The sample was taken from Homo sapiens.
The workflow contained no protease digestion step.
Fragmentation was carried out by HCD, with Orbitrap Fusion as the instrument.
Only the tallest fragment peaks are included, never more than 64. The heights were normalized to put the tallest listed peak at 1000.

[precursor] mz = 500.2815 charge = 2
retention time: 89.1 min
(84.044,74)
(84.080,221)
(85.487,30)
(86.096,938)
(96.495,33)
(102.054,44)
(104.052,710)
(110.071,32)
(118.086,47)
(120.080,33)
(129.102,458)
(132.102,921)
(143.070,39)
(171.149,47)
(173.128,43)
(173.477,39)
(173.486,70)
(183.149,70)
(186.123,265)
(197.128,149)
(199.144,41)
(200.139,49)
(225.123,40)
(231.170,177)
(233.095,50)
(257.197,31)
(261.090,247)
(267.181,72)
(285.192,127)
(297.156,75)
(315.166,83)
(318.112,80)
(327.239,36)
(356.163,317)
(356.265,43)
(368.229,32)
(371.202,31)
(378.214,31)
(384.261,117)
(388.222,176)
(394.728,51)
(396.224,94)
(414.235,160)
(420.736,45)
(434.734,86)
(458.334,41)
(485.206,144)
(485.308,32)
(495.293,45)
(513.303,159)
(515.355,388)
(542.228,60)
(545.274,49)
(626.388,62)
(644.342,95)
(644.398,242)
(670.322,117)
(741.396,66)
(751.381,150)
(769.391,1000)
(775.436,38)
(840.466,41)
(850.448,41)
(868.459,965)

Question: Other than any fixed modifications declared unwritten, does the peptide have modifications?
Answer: Yes. Modification entry: cyclisation to pyroglutamate on the N-terminus.

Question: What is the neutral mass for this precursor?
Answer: The expression (m/z − 1.00728) × 2 evaluates to 998.548 Da.

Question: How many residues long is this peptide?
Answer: Residue count: 9.

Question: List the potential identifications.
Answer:
  (pyro)-QLMEGKVVL (0.99)

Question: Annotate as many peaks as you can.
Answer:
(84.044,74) a1
(84.080,221) imm(K-NH3)
(85.487,30) unknown
(86.096,938) imm(L/I)
(96.495,33) unknown
(102.054,44) imm(E)
(104.052,710) imm(M)
(110.071,32) unknown
(118.086,47) unknown
(120.080,33) unknown
(129.102,458) unknown
(132.102,921) y1
(143.070,39) unknown
(171.149,47) internal-VV-CO
(173.128,43) unknown
(173.477,39) unknown
(173.486,70) unknown
(183.149,70) unknown
(186.123,265) internal-GK
(197.128,149) a2
(199.144,41) internal-VV
(200.139,49) unknown
(225.123,40) b2
(231.170,177) y2
(233.095,50) internal-ME-CO
(257.197,31) unknown
(261.090,247) internal-ME
(267.181,72) unknown
(285.192,127) internal-GKV
(297.156,75) internal-EGK-H2O
(315.166,83) internal-EGK
(318.112,80) internal-MEG
(327.239,36) internal-KVV
(356.163,317) b3
(356.265,43) unknown
(368.229,32) unknown
(371.202,31) unknown
(378.214,31) unknown
(384.261,117) internal-GKVV
(388.222,176) y7++
(394.728,51) unknown
(396.224,94) unknown
(414.235,160) internal-EGKV
(420.736,45) unknown
(434.734,86) b8++
(458.334,41) y4
(485.206,144) b4
(485.308,32) unknown
(495.293,45) unknown
(513.303,159) unknown
(515.355,388) y5
(542.228,60) b5
(545.274,49) unknown
(626.388,62) y6-H2O
(644.342,95) unknown
(644.398,242) y6
(670.322,117) b6
(741.396,66) a7
(751.381,150) b7-H2O
(769.391,1000) b7
(775.436,38) y7
(840.466,41) a8
(850.448,41) b8-H2O
(868.459,965) b8

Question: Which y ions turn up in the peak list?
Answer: y1, y2, y4, y5, y6 and y7.

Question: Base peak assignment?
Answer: The peak at m/z 769.391 belongs to b7, i.e. the first 7 residues (QLMEGKV), charge 1+.

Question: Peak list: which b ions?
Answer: b2, b3, b4, b5, b6, b7 and b8.

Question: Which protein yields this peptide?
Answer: Small subunit processome component 20 homolog (UTP20, O75691), residues 1596 to 1604.